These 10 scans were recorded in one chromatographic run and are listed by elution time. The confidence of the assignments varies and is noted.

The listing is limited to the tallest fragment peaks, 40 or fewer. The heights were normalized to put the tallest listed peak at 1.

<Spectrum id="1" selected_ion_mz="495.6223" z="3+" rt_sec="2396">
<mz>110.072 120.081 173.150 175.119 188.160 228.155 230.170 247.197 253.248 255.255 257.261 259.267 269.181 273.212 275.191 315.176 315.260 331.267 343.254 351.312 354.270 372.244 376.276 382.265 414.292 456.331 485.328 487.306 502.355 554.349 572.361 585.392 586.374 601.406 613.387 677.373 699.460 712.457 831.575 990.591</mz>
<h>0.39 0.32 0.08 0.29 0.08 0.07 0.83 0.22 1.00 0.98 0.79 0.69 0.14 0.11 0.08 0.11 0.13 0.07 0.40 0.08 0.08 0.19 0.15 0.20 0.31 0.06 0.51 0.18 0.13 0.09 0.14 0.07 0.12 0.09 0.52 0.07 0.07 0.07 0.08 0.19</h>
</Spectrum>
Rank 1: (tmt)-LAAQVFQPSHR at M+2
Confidence in the match: confident, 99%
Interpreted peaks: {"175.12": "y1", "343.25": "b1", "414.29": "b2", "485.33": "b3", "613.39": "b4", "712.46": "b5", "315.26": "a1", "585.39": "a4", "110.07": "Imm-H", "120.08": "Imm-F", "230.17": "whole tag"}

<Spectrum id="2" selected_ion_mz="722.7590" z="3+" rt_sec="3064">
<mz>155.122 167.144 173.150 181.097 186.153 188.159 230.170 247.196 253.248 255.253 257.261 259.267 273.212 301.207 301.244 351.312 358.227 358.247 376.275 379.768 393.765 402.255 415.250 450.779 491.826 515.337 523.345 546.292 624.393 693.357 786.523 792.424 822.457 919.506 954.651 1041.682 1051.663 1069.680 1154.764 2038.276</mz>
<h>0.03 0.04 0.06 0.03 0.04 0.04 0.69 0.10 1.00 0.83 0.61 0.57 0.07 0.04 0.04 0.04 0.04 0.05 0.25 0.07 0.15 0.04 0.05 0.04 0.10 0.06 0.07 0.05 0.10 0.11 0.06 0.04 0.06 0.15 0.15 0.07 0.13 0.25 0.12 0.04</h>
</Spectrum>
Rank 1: (tmt)-QK(tmt)APVSLPM(ox)DTFK(tmt) at M+1
Confidence in the match: fairly confident, 95%
Runners-up: (tmt)-QK(tmt)APVSLP(ox)MDTFK(tmt) at M+1 - doubtful, 5%
Localization is not certain.
Interpreted peaks (first sequence): {"376.28": "y1", "523.35": "y2", "624.39": "y3", "358.23": "b1", "358.25": "b2²⁺", "786.52": "b3", "393.77": "b3²⁺", "491.83": "b5²⁺", "1069.68": "b6", "822.46": "y5-CH4SO", "919.51": "y6-CH4SO", "1051.66": "b6-H2O", "1041.68": "a6", "230.17": "whole tag"}

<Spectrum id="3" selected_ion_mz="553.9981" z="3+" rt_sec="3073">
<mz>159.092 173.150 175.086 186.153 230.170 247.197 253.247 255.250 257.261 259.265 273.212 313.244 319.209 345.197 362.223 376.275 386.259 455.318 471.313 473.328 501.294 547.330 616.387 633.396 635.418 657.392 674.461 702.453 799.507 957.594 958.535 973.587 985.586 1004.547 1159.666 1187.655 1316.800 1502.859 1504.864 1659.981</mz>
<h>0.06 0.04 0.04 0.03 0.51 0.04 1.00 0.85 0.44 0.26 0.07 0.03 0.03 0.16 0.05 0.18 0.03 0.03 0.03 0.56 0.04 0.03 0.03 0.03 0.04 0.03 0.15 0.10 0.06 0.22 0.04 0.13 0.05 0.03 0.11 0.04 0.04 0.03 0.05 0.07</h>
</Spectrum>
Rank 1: (tmt)-DK(tmt)PWW(ox)PK(tmt)
Confidence in the match: leaning, 70%
Runners-up: another sequence or form - doubtful, 30%
Interpreted peaks: {"376.28": "y1", "473.33": "y2", "958.54": "y5", "345.20": "b1", "702.45": "b2", "799.51": "b3", "985.59": "b4", "1187.66": "b5", "455.32": "y2-H2O", "657.39": "y3-H2O", "674.46": "a2", "957.59": "a4", "1159.67": "a5", "1659.98": "precursor", "159.09": "Imm-W", "230.17": "whole tag"}

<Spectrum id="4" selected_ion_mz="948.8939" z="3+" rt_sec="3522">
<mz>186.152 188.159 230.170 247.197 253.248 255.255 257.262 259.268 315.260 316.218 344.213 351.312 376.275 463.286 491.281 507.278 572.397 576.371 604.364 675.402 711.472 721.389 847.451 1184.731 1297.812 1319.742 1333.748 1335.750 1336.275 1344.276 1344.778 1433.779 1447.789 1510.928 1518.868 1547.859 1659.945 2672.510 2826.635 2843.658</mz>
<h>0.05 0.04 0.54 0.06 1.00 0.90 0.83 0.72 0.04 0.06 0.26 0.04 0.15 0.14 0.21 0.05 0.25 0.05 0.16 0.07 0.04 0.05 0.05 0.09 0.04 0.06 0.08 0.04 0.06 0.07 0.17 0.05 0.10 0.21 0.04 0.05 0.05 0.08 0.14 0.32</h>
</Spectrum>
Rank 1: (tmt)-NFLAGK(tmt)EDNVISQIQRPVK(tmt) at M+1
Confidence in the match: confident, 99%
Interpreted peaks: {"376.28": "y1", "572.40": "y3", "1184.73": "y8", "1297.81": "y9", "1510.93": "y11", "344.21": "b1", "491.28": "b2", "604.36": "b3", "675.40": "b4", "1333.75": "b8", "1447.79": "b9", "1659.95": "b11", "711.47": "y4-NH3", "316.22": "a1", "463.29": "a2", "576.37": "a3", "2843.66": "precursor", "230.17": "whole tag"}

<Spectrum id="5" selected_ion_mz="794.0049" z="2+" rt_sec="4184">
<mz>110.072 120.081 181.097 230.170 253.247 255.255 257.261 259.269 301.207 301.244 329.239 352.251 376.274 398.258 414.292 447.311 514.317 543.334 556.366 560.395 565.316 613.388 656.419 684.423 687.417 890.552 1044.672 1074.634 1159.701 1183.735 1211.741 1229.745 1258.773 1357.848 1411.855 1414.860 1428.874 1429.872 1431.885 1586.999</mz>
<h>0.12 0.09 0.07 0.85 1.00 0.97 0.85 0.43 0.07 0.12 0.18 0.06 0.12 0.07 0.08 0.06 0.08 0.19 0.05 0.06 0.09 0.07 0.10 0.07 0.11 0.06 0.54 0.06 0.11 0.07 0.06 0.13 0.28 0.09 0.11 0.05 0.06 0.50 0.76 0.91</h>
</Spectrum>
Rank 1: no confident match

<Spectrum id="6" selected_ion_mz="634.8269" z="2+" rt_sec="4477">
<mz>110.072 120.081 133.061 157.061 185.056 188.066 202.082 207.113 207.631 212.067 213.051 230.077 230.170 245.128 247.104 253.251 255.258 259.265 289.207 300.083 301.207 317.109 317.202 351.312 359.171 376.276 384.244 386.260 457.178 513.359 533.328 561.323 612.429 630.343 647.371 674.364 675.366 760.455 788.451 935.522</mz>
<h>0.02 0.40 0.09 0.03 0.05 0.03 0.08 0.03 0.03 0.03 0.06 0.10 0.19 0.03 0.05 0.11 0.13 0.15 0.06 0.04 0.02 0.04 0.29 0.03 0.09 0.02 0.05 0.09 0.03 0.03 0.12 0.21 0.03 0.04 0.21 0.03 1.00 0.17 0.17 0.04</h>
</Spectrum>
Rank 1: (tmt)-SPFNIFSNN
Confidence in the match: confident, 99%
Interpreted peaks: {"133.06": "y1", "247.10": "y2", "317.20": "b1", "561.32": "b3", "675.37": "b4", "788.45": "b5", "935.52": "b6", "230.08": "y2-NH3", "317.11": "y3-NH3", "289.21": "a1", "386.26": "a2", "533.33": "a3", "647.37": "a4", "760.46": "a5", "202.08": "internal SN", "245.13": "internal PF", "359.17": "internal PFN", "120.08": "Imm-F", "230.17": "whole tag"}

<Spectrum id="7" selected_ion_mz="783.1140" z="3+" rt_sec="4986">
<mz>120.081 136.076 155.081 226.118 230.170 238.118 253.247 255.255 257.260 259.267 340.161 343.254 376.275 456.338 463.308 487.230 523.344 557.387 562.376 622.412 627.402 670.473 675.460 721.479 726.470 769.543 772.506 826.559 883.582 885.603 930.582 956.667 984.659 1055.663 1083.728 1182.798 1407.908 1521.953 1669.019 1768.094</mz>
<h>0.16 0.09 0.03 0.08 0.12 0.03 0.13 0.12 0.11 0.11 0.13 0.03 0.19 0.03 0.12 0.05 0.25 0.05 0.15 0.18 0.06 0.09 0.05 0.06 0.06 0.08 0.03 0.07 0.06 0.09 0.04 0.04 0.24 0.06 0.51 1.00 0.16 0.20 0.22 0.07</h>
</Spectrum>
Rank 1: [+229.1629]-IITLVGGPC[+45.9877]TEGPGTIVSK[+229.1629] at M+1
Confidence in the match: fairly confident, 90%
Interpreted peaks: {"376.28": "y1", "463.31": "y2", "562.38": "y3", "675.46": "y4", "930.58": "y7", "343.25": "b1", "456.34": "b2", "557.39": "b3", "670.47": "b4", "769.54": "b5", "826.56": "b6", "883.58": "b7", "230.17": "whole tag"}

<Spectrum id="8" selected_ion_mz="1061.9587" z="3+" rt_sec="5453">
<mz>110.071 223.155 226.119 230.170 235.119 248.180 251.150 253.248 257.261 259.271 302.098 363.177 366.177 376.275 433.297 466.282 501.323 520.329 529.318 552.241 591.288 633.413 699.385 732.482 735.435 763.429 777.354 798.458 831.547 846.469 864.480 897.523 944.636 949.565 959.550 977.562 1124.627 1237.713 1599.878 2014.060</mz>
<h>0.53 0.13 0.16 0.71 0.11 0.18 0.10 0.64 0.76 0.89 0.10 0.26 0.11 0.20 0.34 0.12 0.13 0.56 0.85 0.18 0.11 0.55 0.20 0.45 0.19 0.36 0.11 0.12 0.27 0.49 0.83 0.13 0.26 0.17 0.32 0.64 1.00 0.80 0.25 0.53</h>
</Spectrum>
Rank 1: (tmt)-AK(succ)PHTIFLPQHIDADLILVVLSGK(tmt)
Confidence in the match: fairly confident, 90%
Interpreted peaks: {"376.28": "y1", "433.30": "y2", "520.33": "y3", "633.41": "y4", "732.48": "y5", "831.55": "y6", "944.64": "y7", "529.32": "b2", "763.43": "b4", "864.48": "b5", "977.56": "b6", "1124.63": "b7", "1237.71": "b8", "1599.88": "b11", "2014.06": "b15", "846.47": "b5-H2O", "959.55": "b6-H2O", "501.32": "a2", "735.44": "a4", "949.57": "a6", "223.16": "internal HI-CO", "226.12": "internal PQ", "235.12": "internal PH", "251.15": "internal HI", "302.10": "internal DAD", "363.18": "internal PQH", "366.18": "internal HID", "591.29": "internal PQHID", "110.07": "Imm-H", "230.17": "whole tag"}

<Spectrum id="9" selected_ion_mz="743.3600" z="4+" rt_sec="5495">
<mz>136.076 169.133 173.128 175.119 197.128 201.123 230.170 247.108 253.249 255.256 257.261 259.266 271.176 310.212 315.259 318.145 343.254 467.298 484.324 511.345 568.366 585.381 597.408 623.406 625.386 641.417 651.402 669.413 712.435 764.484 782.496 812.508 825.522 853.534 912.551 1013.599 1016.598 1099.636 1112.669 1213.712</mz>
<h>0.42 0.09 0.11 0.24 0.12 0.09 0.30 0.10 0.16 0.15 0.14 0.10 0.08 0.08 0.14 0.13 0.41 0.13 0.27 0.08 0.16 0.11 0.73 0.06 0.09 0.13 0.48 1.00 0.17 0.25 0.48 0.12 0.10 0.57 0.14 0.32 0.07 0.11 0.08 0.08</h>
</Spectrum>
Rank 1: [+229.1629]-IIEINPYMLGTMAGGAADC[+45.9877]QFWHR at M+1
Confidence in the match: doubtful, 30%
Runners-up: another sequence or form - leaning, 70%
Interpreted peaks: {"175.12": "y1", "343.25": "b1", "585.38": "b3", "812.51": "b5", "315.26": "a1", "136.08": "Imm-Y", "230.17": "whole tag"}

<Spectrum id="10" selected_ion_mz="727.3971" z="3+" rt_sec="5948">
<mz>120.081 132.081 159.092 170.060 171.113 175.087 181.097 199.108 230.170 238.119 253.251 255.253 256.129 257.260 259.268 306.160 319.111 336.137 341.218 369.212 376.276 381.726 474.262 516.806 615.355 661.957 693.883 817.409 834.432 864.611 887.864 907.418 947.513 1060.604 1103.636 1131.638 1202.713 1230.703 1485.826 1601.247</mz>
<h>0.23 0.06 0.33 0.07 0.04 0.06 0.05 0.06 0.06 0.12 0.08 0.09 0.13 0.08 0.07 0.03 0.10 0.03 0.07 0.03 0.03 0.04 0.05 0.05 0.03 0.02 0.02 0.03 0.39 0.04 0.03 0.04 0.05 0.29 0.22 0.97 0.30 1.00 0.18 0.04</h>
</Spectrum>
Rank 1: (tmt)-FREGDIIAVPTGIVFWM
Confidence in the match: fairly confident, 90%
Interpreted peaks: {"336.14": "y2", "834.43": "b5", "947.51": "b6", "474.26": "b6²⁺", "1060.60": "b7", "1131.64": "b8", "1230.70": "b9", "1485.83": "b12", "817.41": "b5-NH3", "1103.64": "a8", "1202.71": "a9", "171.11": "internal AV", "181.10": "internal PT-H2O", "199.11": "internal PT", "238.12": "internal PTG-H2O", "256.13": "internal PTG", "369.21": "internal AVPT", "120.08": "Imm-F", "159.09": "Imm-W", "230.17": "whole tag"}

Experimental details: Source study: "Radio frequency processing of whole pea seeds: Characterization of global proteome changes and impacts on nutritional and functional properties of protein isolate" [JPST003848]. Species of origin: Lathyrus oleraceus subsp. oleraceus. Sample conditions: material: seed protein isolate. Digestion was done with trypsin. Acquisition was done on Q Exactive.